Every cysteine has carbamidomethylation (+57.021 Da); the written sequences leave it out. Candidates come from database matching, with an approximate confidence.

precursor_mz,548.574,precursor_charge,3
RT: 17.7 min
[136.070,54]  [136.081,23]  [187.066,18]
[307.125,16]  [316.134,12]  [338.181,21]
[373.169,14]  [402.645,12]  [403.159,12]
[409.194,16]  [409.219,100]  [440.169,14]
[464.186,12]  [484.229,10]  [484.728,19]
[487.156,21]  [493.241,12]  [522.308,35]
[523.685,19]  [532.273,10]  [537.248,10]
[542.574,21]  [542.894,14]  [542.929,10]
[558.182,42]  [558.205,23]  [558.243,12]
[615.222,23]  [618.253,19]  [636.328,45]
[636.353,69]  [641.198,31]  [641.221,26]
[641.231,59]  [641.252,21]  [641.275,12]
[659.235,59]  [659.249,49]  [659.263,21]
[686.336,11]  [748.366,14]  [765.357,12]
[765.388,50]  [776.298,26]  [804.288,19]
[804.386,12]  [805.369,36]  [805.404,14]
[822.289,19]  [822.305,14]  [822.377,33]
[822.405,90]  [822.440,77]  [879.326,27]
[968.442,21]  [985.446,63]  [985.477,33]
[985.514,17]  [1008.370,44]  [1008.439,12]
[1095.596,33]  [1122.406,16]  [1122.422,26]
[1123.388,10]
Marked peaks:
ion	m/z
y2	338.181
y3	409.219
y4	522.308
y5	636.353
y6	765.388
y7	822.405
y8	985.477
y8^2+	493.241
b4	487.156
b5	558.205
b6	659.249
b7	822.305
b8	879.326
b8^2+	440.169
b9	1008.370
b10	1122.422
b11^2+	618.253
y6-NH3	748.366
y7-H2O	804.386
y7-NH3	805.369
y8-NH3	968.442
y8-H2O^2+	484.229
y8-NH3^2+	484.728
b6-H2O	641.231
b7-H2O	804.288
b7-H2O^2+	402.645
parent-H2O^3+	542.574
parent-NH3^3+	542.894
Ranking:
  HSDM(ox)ATYGENLAYR (99%)
Backbone bonds with an ion: 9 of 13; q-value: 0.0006; Taxon: Opisthorchis viverrini; Observed mass: 1642.700 Da; Order not fixed by the main ion series: H1-M4, Y13-R14

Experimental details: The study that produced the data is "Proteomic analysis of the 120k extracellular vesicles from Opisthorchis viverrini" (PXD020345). Taxon: Opisthorchis viverrini. The study characterises the proteome of purified 120k extracellular vesicles secreted by adult Opisthorchis viverrini liver flukes. The vesicles were split by sequential extraction into surface peptides released by trypsin shaving, intravesicular cargo proteins and membrane proteins. Cargo and membrane proteins were each run on a gel and cut into five slices. The sample: material: 120k extracellular vesicles from adult worm excretory/secretory products; medium: RPMI 1640 with 1% glucose; extract: intravesicular cargo proteins (sonication release); fraction: gel slice 4. Enzymatic digestion was performed using trypsin. The spectra were recorded on TripleTOF 6600.